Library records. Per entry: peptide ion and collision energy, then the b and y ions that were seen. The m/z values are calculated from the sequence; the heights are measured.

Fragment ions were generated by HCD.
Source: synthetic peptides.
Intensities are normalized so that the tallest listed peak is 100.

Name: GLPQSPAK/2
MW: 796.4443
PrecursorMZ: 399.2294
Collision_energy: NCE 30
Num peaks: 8
147.113 9 y1
171.113 11 b2
218.150 2 y2
314.177 100 y6^2
315.203 13 y3
402.235 22 y4
530.293 11 y5
627.346 65 y6

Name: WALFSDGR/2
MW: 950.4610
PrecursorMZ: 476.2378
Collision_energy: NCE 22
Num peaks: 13
175.119 1 y1
232.140 11 y2
258.124 71 b2
347.167 8 y3
347.680 5 y6^2
371.208 23 b3
434.199 27 y4
518.276 4 b4
581.268 56 y5
605.308 1 b5
694.352 100 y6
720.335 1 b6
765.389 29 y7

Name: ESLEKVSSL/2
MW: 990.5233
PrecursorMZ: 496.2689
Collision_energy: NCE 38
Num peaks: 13
132.102 100 y1
217.082 20 b2
219.134 73 y2
306.166 9 y3
330.166 8 b3
405.234 5 y4
459.209 5 b4
533.329 49 y5
662.372 46 y6
686.372 7 b6
773.404 3 b7
775.456 9 y7
862.488 3 y8

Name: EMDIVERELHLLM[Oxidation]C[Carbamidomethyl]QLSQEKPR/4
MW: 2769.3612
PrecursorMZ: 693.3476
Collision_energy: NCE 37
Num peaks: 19
175.119 37 y1
261.090 6 b2
272.172 48 y2
372.704 10 y6^2
400.267 29 y3
529.309 41 y4
573.290 7 y9^2
626.803 26 b10^2
646.808 8 y10^2
657.368 46 y5
683.345 18 b11^2
728.374 17 y17^3
744.400 100 y6
813.405 17 b13^2
828.421 9 y13^2
857.484 31 y7
893.420 9 b14^2
1115.540 15 b9
1145.573 10 y9

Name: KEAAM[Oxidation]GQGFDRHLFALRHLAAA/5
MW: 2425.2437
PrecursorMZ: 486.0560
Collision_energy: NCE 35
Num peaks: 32
161.092 54 y2
232.129 4 y3
258.145 17 b2
274.131 24 b5^2
302.642 7 b6^2
329.182 18 b3
366.671 1 b7^2
395.182 1 b8^2
400.219 100 b4
407.240 2 y11^3
411.751 1 y8^2
448.875 1 b12^3
482.272 5 y5
485.285 2 y9^2
546.639 2 y14^3
547.254 10 b5
565.646 15 y15^3
604.276 5 b6
604.280 5 b11^2
608.332 9 y16^3
627.339 8 y17^3
638.373 3 y6
649.000 11 b17^3
672.809 7 b12^2
688.407 4 y12^2
694.687 28 b18^3
723.709 2 y20^3
745.921 3 y13^2
751.457 3 y7
822.494 7 y8
847.966 9 y15^2
969.563 7 y9

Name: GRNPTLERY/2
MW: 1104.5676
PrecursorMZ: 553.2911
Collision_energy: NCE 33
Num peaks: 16
182.081 17 y1
214.130 37 b2
328.173 45 b3
338.182 39 y2
389.708 17 y6^2
446.730 8 y7^2
462.754 56 b8^2
467.225 11 y3
524.780 5 y8^2
526.273 19 b5
580.309 15 y4
639.357 34 b6
681.357 14 y5
768.400 61 b7
778.409 100 y6
892.452 60 y7

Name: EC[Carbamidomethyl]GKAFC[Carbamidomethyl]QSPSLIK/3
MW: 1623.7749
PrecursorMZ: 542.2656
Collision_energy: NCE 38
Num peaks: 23
147.113 52 y1
260.197 45 y2
279.186 23 y5^2
290.081 7 b2
322.703 1 y6^2
373.281 20 y3
427.170 1 b7^2
460.313 26 y4
466.747 1 y8^2
475.197 1 b4
534.716 1 b9^2
546.234 4 b5
557.366 100 y5
639.847 1 y11^2
644.398 55 y6
668.358 7 y12^2
693.302 7 b6
748.373 1 y13^2
772.456 12 y7
932.487 11 y8
1068.424 1 b9
1079.555 7 y9
1150.593 8 y10

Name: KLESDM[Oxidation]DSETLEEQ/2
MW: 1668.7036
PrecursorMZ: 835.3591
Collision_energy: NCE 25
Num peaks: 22
147.076 100 y1
242.186 3 b2
276.119 52 y2
371.229 8 b3
405.162 27 y3
458.261 3 b4
518.246 16 y4
526.216 2 b9^2
573.288 6 b5
576.740 17 b10^2
619.293 15 y5
633.282 10 b11^2
697.803 26 b12^2
720.323 6 b6
748.336 6 y6
762.325 25 b13^2
922.382 7 b8
1051.425 27 b9
1152.473 32 b10
1265.557 45 b11
1394.599 39 b12
1523.642 12 b13